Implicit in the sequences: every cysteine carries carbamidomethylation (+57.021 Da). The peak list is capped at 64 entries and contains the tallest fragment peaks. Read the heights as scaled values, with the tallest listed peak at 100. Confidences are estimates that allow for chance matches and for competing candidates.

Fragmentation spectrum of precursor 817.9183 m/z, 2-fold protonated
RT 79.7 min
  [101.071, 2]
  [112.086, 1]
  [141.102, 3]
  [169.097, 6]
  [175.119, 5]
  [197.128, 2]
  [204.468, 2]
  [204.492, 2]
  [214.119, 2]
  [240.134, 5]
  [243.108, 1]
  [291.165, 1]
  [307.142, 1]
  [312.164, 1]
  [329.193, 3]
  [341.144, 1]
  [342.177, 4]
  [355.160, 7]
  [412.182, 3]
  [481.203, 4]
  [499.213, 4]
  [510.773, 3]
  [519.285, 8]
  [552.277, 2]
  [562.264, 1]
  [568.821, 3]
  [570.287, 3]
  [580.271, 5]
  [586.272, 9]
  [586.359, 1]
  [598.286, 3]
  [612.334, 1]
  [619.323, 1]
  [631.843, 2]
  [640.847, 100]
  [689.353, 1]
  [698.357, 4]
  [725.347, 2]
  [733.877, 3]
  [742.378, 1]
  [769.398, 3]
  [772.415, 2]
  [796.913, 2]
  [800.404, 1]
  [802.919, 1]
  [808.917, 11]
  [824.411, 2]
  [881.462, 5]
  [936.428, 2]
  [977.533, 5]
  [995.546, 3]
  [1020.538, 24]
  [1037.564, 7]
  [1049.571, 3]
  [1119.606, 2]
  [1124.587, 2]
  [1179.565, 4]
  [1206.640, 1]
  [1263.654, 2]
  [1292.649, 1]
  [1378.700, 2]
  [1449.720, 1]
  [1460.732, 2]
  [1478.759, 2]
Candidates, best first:
#1 PAADGSVPVVRPCPGR (confidence 90%)
Mods: only the fixed ones | Calculated monoisotopic mass: 1633.8359 Da | Error: -8.4 ppm | Share of listed intensity explained: 83% | Cleavages seen: 11 of 15 | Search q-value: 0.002 | Termini: one end was not made by the enzyme
Assignments: 640.847: y12++ | 1020.538: y9-NH3 | 808.917: precursor-H2O++ | 586.272: y5 | 519.285: y9++ | 1037.564: y9 | 355.160: b4 | 169.097: b2 | 580.271: b7-H2O | 175.119: y1 | 240.134: b3 | 481.203: b6-H2O | 698.357: y13++ | 499.213: b6 | 510.773: y9-NH3++ | 141.102: a2 | 1049.571: b11 | 598.286: b7 | 412.182: b5 | 329.193: y3 | 733.877: y14++ | 769.398: y15++ | 568.821: y10++ | 570.287: a7 | 1263.654: y12-NH3 | 725.347: y6-NH3 | 1119.606: y10-NH3 | 824.411: y7-NH3 | 631.843: y12-H2O++ | 1460.732: b15 | 197.128: internal VP | 1449.720: y14-NH3 | 742.378: y6 | 612.334: y11++ | 312.164: y3-NH3 | 112.086: immonium R-NH3 | 1206.640: y11-NH3 | 689.353: y13-H2O++

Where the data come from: Taxon: Sus scrofa domesticus. The protease used was trypsin. Acquisition details: instrument Q Exactive HF, fragmentation HCD.